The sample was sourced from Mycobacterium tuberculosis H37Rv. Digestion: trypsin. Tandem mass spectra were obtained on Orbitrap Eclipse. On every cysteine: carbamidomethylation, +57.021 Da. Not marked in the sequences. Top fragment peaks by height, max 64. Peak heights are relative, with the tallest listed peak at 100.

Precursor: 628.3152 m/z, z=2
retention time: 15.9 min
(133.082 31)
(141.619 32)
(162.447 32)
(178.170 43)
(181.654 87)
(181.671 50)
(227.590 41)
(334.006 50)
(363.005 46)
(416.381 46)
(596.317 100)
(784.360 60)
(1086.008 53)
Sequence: KPVM(+15.99)GETGGAHR (tentative)
Precursor neutral mass: 1254.616 Da
Ion assignments: 784.360 = y(8), 596.317 = prec-CH4SO²⁺